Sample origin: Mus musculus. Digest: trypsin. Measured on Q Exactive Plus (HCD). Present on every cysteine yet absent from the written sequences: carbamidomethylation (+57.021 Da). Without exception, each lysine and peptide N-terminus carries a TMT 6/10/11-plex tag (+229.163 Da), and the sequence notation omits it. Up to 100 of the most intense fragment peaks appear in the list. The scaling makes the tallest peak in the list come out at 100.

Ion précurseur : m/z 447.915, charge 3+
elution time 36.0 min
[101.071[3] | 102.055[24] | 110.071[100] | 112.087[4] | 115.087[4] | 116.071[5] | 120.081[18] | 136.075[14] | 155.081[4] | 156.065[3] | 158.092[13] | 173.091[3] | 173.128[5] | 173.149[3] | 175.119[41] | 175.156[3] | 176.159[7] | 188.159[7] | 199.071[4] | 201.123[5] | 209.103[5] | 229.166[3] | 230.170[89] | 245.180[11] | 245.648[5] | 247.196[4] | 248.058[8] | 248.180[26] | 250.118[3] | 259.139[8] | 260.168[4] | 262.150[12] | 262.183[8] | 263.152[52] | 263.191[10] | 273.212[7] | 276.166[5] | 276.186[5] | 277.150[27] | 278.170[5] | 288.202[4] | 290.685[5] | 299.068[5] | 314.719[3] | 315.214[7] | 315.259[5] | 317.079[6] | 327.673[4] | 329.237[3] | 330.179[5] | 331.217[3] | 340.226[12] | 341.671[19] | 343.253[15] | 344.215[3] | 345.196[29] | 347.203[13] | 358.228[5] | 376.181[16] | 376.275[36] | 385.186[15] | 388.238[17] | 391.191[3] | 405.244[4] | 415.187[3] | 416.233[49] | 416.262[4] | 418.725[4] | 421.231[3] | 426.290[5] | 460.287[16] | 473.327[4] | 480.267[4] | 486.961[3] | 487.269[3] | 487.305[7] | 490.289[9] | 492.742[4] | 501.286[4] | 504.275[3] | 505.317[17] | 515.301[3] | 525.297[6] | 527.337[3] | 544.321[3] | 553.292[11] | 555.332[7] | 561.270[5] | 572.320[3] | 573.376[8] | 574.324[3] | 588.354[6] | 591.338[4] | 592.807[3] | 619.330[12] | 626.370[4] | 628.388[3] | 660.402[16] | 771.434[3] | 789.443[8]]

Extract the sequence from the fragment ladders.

The precursor sits at m/z 447.915 with charge 3+, so the neutral mass is 1340.723 Da.

y series, C-terminal residue first, counted from water plus a proton (19.018):
y1 175.119: +156.101 = R
y2 276.166: +101.047 = T
y3 347.203: +71.037 = A
y4 460.287: +113.084 = L/I
y5 573.376: +113.089 = L/I
y6 660.402: +87.026 = S
y7 789.443: +129.041 = perhaps E
From the last y ion to the intact peptide (MH+): 552.29 = possibly H + W, after taking off the terminal +229.16

b series | from N-terminus | start H+ (1.007):
b1 345.196: +344.189 = D with the terminal +229.16
b2 416.233: +71.037 = A
b3 553.292: +137.059 = H

From these steps alone: DAH(129.041 Da)SLLATR. I and L are not distinguished.

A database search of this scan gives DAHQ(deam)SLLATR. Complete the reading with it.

129.041: Q(deam), 129.043 by calculation
Calculated mass 1340.725 Da; observed 1340.723 Da.

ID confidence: 0.99
Interpreted peaks: {"110.071": "Imm-H", "112.087": "Imm-R-NH3", "155.081": "internal AT-H2O", "158.092": "y1-NH3", "173.091": "internal AT", "173.128": "internal SL-CO", "175.119": "y1", "201.123": "internal SL", "209.103": "internal AH", "230.170": "tag ion", "259.139": "y2-NH3", "276.166": "y2", "277.150": "b3++", "330.179": "y3-NH3", "341.671": "b4++", "345.196": "b1", "347.203": "y3", "376.181": "b5-H2O++", "385.186": "b5++", "388.238": "a2", "416.233": "b2", "460.287": "y4", "525.297": "a3", "553.292": "b3", "573.376": "y5", "660.402": "y6", "771.434": "y7-H2O", "789.443": "y7"}